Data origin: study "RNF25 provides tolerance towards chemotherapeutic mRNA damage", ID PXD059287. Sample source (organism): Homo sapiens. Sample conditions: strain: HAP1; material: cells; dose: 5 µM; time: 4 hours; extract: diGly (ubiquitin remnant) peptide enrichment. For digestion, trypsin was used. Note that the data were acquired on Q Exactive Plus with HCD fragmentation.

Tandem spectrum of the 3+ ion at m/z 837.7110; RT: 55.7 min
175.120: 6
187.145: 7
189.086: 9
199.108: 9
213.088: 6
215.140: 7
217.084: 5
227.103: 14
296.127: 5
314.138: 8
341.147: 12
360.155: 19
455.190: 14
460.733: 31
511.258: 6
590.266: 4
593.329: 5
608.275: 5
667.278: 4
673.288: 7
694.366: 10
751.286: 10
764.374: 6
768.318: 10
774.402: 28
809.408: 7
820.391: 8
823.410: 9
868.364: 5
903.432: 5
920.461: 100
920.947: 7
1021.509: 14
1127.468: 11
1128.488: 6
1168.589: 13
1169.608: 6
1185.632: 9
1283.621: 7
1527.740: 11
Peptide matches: {"DTPENNPDTPFDFTPENYK(+114.04)R": 0.99}
Elemental formula: C109H155N29O40
Error: +5.0 ppm
Intensity explained: 77%
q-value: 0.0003
Protein's organism: Homo sapiens
Measured neutral mass: 2510.111 Da
Order taken from the database: D1-T2, E4-N6, D8-T9, P10-F11, N17-K19
Peak labels: 920.461 = y6, 460.733 = y6²⁺, 360.155 = int. PFD, 1021.509 = y7, 227.103 = int. PE, 455.190 = int. PENN, 1168.589 = y8, 341.147 = int. PEN, 1527.740 = y11, 768.318 = b7, 694.366 = y4, 751.286 = b7-NH3, 823.410 = y5, 199.108 = int. TP, 189.086 = a2, 314.138 = b3, 1283.621 = y9, 920.947 = y14²⁺, 673.288 = int. PDTPFD, 511.258 = y7²⁺, 764.374 = y11²⁺, 213.088 = int. PD, 175.120 = y1, 217.084 = b2, 608.275 = int. PFDFT, 903.432 = y6-NH3, 296.127 = b3-H2O